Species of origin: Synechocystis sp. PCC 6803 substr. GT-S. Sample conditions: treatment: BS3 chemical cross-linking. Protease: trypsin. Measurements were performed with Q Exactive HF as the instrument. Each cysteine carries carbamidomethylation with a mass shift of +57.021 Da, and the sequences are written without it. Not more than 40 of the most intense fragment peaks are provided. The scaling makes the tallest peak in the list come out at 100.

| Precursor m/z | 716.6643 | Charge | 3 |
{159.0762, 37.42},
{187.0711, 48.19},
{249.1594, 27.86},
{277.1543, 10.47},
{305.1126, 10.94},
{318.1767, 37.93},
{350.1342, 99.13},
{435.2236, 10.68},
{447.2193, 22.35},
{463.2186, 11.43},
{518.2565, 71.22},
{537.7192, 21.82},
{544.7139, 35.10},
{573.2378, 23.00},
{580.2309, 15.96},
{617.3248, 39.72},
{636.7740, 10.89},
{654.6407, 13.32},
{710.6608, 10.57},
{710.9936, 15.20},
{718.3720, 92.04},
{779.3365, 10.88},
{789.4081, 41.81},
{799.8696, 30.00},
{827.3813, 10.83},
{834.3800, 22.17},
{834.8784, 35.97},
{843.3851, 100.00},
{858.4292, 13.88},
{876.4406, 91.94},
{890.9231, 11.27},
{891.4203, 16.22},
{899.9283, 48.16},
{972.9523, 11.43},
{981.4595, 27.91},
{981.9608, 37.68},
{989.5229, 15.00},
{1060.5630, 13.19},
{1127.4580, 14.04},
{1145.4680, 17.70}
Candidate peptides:
#1 GEYLSGSQLDALSATVAEGNK, carrying a calcium ion in place of two protons (+37.947 Da) at an undetermined site - 90%
Protein: C-phycocyanin beta subunit (cpcB, Q54714)
Residues: 16-36
Measured neutral mass: 2146.971 Da
Annotation: 159.0762 (a2), 187.0711 (b2), 249.1594 (internal YL-28), 277.1543 (internal YL), 318.1767 (y3), 350.1342 (b3), 435.2236 (a4), 447.2193 (y4), 463.2186 (b4), 518.2565 (y5), 617.3248 (y6), 654.6407 (y19^3), 710.6608 (parent-18^3), 710.9936 (parent-17^3), 718.3720 (y7), 789.4081 (y8), 799.8696 (y16^2), 834.3800 (y17-18^2), 834.8784 (y17-17^2), 843.3851 (y17^2), 858.4292 (y9-18), 876.4406 (y9), 890.9231 (y18-18^2), 891.4203 (y18-17^2), 899.9283 (y18^2), 972.9523 (y19-17^2), 981.4595 (y19^2), 981.9608 (y19^2 isotope), 989.5229 (y10), 1060.5630 (y11)